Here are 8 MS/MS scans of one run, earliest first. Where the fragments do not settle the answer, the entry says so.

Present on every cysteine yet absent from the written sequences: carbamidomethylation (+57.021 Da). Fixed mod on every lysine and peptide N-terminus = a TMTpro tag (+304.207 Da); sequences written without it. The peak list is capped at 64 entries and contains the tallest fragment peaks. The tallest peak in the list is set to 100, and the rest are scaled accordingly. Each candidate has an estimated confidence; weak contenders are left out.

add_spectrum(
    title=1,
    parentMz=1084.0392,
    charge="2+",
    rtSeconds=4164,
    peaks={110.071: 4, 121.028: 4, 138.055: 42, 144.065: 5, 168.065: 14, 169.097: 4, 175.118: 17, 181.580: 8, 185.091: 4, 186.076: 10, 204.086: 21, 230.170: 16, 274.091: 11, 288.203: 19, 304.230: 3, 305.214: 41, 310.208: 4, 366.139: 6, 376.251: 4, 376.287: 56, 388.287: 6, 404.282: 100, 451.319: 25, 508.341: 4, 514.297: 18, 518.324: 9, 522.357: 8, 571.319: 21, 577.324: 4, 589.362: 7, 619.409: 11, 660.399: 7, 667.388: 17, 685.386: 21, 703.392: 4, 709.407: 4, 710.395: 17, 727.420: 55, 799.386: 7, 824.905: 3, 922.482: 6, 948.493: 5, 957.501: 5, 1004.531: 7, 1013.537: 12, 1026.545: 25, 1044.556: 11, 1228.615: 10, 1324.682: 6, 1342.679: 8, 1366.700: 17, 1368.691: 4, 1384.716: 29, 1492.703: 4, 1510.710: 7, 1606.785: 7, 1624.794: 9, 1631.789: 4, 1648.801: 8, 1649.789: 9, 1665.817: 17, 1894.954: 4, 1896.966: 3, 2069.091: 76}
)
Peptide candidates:
1) VPSDSSLGT(+79.97)PDGRPELR 40%
2) VPSDS(+79.97)SLGTPDGRPELR 30%
3) VPSDSS(+79.97)LGTPDGRPELR 15%
4) VPS(+79.97)DSSLGTPDGRPELR 5%
These differ only in where the modification sits.
Species: Mus musculus
Identified fragments (top candidate):
ion	m/z
y1	175.118
y2	288.203
y4	514.297
y6	727.420
b1	404.282
b4	703.392
y6-H2O	709.407
y6-NH3	710.395
y13-H3PO4	1366.700
y16-H3PO4	1665.817
b4-H2O	685.386
b11-H3PO4	1342.679
a1	376.287
intact tag	305.214

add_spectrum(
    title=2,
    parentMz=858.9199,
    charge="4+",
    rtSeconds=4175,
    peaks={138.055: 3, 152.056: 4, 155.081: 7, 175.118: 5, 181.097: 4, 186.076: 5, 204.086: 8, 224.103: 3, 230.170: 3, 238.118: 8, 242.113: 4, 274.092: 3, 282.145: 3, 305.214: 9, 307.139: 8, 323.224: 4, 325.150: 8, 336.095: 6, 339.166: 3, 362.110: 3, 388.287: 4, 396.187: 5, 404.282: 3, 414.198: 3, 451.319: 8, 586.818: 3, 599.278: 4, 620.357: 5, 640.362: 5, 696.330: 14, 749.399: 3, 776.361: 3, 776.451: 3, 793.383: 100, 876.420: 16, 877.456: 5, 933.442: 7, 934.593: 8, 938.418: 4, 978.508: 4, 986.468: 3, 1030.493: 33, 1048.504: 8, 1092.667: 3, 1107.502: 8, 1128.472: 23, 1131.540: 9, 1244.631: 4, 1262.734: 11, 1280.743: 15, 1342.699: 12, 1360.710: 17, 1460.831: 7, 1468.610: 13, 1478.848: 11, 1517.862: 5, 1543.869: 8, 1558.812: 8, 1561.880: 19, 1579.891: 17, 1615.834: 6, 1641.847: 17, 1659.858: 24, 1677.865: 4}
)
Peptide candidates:
1) AGKS(+79.97)GTSTPTTPGSTAITPGT(+79.97)PPSYSSR 55%
2) AGKSGT(+79.97)STPTTPGSTAITPGT(+79.97)PPSYSSR 15%
3) AGKSGTST(+79.97)PTTPGSTAITPGT(+79.97)PPSYSSR 15%
4) AGKSGTS(+79.97)TPTTPGSTAITPGT(+79.97)PPSYSSR 10%
These differ only in where the modification sits.
Species: Mus musculus
Identified fragments (top candidate):
ion	m/z
y1	175.118
y5	599.278
y6	696.330
y7	793.383
y10	1128.472
b11	1677.865
y7-NH3	776.361
y8-H3PO4	876.420
y9-H3PO4	933.442
y10-H3PO4	1030.493
y11-H3PO4	1131.540
y12-H3PO4	1244.631
b4-H3PO4	934.593
b6-H3PO4	1092.667
b6-H2O(2+)	586.818
b8-H3PO4	1280.743
b8-H2O	1360.710
b10-H3PO4	1478.848
b10-H2O	1558.812
b11-H3PO4	1579.891
b11-H2O	1659.858
internal PG	155.081
internal PGS-H2O	224.103
internal PGS	242.113
internal PPS	282.145
internal PGT(+79.97)	336.095
internal PGSTA	414.198
intact tag	305.214

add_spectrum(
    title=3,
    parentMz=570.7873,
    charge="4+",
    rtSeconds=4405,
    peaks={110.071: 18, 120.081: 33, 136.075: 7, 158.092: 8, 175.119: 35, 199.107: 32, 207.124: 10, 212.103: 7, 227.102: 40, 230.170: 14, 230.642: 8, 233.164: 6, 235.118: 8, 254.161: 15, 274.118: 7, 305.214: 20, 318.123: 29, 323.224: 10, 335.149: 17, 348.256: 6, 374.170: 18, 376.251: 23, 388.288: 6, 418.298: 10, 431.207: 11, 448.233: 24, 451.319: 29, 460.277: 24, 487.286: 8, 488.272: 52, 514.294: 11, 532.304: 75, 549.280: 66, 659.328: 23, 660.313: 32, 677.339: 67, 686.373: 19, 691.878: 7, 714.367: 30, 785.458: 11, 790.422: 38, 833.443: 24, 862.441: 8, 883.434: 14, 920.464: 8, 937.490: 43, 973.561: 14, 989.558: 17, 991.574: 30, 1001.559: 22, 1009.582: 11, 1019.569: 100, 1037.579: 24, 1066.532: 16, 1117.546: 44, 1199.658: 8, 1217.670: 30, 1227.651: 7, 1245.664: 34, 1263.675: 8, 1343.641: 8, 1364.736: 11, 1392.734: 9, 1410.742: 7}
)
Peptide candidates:
1) ASS(+79.97)PRPHPEFLQTLCR 75%
2) AS(+79.97)SPRPHPEFLQTLCR 20%
These differ only in where the modification sits.
Species: Mus musculus
Identified fragments (top candidate):
ion	m/z
y1	175.119
y2	335.149
y3	448.233
y4	549.280
y5	677.339
y6	790.422
y7	937.490
y8	1066.532
b1	376.251
b5	883.434
b7	1117.546
b9	1343.641
y1-NH3	158.092
y2-NH3	318.123
y3-NH3	431.207
y5-H2O	659.328
y5-NH3	660.313
y7-NH3	920.464
b3-H3PO4	532.304
b5-H3PO4	785.458
b7-H3PO4	1019.569
b9-H3PO4	1245.664
b10-H3PO4	1392.734
a1	348.256
internal PE-CO	199.107
internal PH-CO	207.124
internal PE	227.102
internal PH	235.118
internal PR	254.161
internal PEF	374.170
internal PRPH	488.272
internal PRPHPE	714.367
imm(H)	110.071
imm(F)	120.081
intact tag	305.214

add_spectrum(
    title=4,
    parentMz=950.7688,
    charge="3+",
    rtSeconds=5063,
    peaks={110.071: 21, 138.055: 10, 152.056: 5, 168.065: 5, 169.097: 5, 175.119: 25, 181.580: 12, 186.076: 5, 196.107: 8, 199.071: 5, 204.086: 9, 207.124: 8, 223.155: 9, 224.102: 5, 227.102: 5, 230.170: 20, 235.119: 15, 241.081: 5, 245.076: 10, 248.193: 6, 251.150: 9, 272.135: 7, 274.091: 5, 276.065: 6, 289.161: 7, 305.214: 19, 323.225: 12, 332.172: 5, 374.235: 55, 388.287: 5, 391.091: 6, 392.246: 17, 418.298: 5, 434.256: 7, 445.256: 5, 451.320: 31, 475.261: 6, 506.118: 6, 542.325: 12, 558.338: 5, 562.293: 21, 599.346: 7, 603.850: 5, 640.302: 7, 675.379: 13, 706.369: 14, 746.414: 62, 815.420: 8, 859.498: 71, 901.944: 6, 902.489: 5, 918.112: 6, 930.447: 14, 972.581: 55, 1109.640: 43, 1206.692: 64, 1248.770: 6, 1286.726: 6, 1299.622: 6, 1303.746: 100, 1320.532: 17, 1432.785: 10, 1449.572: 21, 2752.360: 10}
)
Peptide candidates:
1) S(+79.97)PAGSEDCDDEPPHLIALSSVNR 99%
PTMs: phosphorylation on S1
Theoretical neutral mass: 2849.2864 Da
Bonds covered: 13 of 22
Species: Mus musculus
Identified fragments:
ion	m/z
y1	175.119
y2	289.161
y4	475.261
y5	562.293
y6	675.379
y7	746.414
y8	859.498
y9	972.581
y10	1109.640
y11	1206.692
y11(2+)	603.850
y12	1303.746
y13	1432.785
b3	640.302
y2-NH3	272.135
y12-NH3	1286.726
b3-H3PO4	542.325
b4-H3PO4	599.346
b6-H3PO4	815.420
b7-H3PO4	930.447
b10-H3PO4	1320.532
b11-H3PO4	1449.572
prec-H3PO4(3+)	918.112
internal PA	169.097
internal PH-CO	207.124
internal HL-CO	223.155
internal EP	227.102
internal PH	235.119
internal ED	245.076
internal HL	251.150
internal DC	276.065
internal PPH	332.172
internal DCD	391.091
internal PPHL	445.256
internal DCDD	506.118
internal PPHLI	558.338
imm(H)	110.071
intact tag	305.214

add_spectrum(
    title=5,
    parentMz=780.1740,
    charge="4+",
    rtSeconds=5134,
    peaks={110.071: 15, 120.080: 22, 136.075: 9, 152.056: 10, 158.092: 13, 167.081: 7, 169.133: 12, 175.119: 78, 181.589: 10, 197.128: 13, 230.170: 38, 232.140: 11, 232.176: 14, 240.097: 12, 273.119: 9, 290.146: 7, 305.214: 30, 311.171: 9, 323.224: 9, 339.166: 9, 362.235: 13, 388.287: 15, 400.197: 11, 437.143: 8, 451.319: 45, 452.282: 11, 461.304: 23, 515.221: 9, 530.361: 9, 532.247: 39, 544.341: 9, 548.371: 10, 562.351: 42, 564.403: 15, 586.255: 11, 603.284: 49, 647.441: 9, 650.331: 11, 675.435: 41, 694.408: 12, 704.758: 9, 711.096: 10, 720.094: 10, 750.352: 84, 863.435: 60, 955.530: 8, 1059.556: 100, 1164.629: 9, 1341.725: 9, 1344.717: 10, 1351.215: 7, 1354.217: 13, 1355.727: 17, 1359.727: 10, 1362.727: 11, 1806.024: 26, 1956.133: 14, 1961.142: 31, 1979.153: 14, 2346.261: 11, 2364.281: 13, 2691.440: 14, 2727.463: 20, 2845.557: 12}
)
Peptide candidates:
1) GVTIPYRPKPSSS(+79.97)PVIFAGGQDR 60%
2) GVTIPYRPKPSS(+79.97)SPVIFAGGQDR 20%
3) GVTIPYRPKPS(+79.97)SSPVIFAGGQDR 15%
These differ only in where the modification sits.
Species: Mus musculus
Identified fragments (top candidate):
ion	m/z
y1	175.119
y2	290.146
y5	532.247
y6	603.284
y7	750.352
y8	863.435
y10	1059.556
b1	362.235
b2	461.304
b3	562.351
b4	675.435
y1-NH3	158.092
y2-NH3	273.119
y3-H2O	400.197
y5-NH3	515.221
y6-NH3	586.255
b3-H2O	544.341
b13-H3PO4	1961.142
b20-H2O(2+)	1341.725
b22-H3PO4	2845.557
a4	647.441
internal PV-CO	169.133
internal PV	197.128
internal PK	530.361
imm(F)	120.080
imm(Y)	136.075
intact tag	305.214

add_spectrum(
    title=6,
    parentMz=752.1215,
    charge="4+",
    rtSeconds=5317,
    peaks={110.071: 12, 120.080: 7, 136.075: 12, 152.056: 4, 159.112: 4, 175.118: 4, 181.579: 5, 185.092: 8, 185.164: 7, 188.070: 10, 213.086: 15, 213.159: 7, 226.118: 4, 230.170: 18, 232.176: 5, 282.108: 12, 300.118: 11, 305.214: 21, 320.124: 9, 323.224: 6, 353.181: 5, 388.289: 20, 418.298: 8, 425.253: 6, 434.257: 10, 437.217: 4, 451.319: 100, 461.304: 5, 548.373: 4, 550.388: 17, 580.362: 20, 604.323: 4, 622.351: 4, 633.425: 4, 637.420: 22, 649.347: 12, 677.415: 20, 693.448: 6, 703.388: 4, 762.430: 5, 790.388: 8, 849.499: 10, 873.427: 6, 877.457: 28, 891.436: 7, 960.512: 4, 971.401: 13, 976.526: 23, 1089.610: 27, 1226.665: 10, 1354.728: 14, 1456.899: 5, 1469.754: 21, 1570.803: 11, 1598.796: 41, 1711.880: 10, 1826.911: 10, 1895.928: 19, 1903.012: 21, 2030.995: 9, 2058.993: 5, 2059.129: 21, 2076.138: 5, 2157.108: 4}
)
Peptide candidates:
1) ESQIDVLHQDELDS(+79.97)YPDSVK 90%
2) ESQIDVLHQDELDSY(+79.97)PDSVK 10%
These differ only in where the modification sits.
PTMs: phosphorylation on S14
Theoretical neutral mass: 3004.4564 Da
Bonds covered: 16 of 19
Species: Mus musculus
Identified fragments (top candidate):
ion	m/z
y1	451.319
y2	550.388
y3	637.420
y5	849.499
y5(2+)	425.253
b1	434.257
b3	649.347
b4	762.430
b5	877.457
b6	976.526
b7	1089.610
b8	1226.665
b9	1354.728
b10	1469.754
b11	1598.796
b12	1711.880
b13	1826.911
b14-H3PO4	1895.928
b15-H3PO4	2058.993
a11	1570.803
internal PD-CO	185.092
internal VL-CO	185.164
internal PD	213.086
internal VL	213.159
internal PDS-H2O	282.108
internal PDS	300.118
imm(H)	110.071
imm(Y)	136.075
intact tag	305.214

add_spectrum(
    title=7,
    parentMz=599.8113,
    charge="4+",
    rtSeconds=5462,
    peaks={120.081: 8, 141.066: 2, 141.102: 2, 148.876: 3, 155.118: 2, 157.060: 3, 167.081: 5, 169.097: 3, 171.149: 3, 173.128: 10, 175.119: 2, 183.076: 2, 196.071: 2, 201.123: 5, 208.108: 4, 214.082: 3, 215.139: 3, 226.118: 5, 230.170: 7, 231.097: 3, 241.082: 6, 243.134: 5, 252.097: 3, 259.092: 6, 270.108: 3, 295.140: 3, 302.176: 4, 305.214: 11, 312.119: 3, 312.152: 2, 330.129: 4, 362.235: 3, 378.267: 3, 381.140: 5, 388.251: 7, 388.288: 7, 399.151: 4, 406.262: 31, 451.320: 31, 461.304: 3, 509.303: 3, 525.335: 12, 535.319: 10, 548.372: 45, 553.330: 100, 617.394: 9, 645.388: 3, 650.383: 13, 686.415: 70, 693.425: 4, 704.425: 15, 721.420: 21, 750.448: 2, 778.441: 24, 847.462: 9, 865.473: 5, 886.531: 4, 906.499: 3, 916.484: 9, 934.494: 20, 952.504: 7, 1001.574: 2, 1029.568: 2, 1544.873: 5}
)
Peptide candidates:
1) TFPAGSSLEEASLSS(+79.97)PK 90%
2) TFPAGSSLEEASLS(+79.97)SPK 5%
These differ only in where the modification sits.
PTMs: phosphorylation on S15
Theoretical neutral mass: 2395.2169 Da
Bonds covered: 9 of 16
Species: Mus musculus
Identified fragments (top candidate):
ion	m/z
y1	451.320
y2	548.372
b1	406.262
b2	553.330
b3	650.383
b4	721.420
b5	778.441
b6	865.473
b7	952.504
y3-H3PO4	617.394
y4-H3PO4	704.425
b2-H2O	535.319
b6-H2O	847.462
b7-H2O	934.494
a1	378.267
a2	525.335
a4	693.425
a5	750.448
internal PA-CO	141.102
internal PA	169.097
internal SL-CO	173.128
internal SL	201.123
internal LE-CO	215.139
internal PAG	226.118
internal EE-CO	231.097
internal EE-H2O	241.082
internal LE	243.134
internal EE	259.092
internal EEA-H2O	312.119
internal EEA	330.129
imm(F)	120.081
intact tag	305.214

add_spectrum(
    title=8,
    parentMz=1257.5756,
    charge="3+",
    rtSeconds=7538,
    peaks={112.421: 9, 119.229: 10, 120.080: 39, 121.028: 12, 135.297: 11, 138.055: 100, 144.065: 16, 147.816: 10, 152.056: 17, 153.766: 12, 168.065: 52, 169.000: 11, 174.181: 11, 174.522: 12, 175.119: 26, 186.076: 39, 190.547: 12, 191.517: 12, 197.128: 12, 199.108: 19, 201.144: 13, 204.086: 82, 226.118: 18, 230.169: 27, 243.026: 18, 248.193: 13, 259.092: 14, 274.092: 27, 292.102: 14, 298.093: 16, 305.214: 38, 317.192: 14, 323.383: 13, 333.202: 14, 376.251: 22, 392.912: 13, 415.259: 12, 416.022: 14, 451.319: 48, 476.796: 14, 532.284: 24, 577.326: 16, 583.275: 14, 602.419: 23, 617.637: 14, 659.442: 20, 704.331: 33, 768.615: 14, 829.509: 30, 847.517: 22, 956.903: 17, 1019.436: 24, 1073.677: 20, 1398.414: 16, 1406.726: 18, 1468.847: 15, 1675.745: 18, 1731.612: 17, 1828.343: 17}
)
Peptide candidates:
1) ALLGTSLLLDGVES(+79.97)ESDEEFFDAEDGDSQAAR 40%
2) ALLGTSLLLDGVESES(+79.97)DEEFFDAEDGDSQAAR 35%
3) ALLGTS(+79.97)LLLDGVESESDEEFFDAEDGDSQAAR 10%
4) ALLGT(+79.97)SLLLDGVESESDEEFFDAEDGDSQAAR 5%
These differ only in where the modification sits.
Species: Mus musculus
Identified fragments (top candidate):
ion	m/z
y1	175.119
y3	317.192
y5	532.284
y7	704.331
y10	1019.436
b1	376.251
b3	602.419
b4	659.442
b6	847.517
b8	1073.677
b6-H2O	829.509
imm(F)	120.080
intact tag	305.214

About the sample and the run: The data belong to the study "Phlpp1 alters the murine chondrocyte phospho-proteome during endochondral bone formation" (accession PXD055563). Species sampled: Mus musculus. Sample conditions: material: chondrocytes; extract: phosphopeptide enriched (Fe-NTA); fraction: 11. Protein cleavage by trypsin. Data were collected on Orbitrap Fusion Lumos.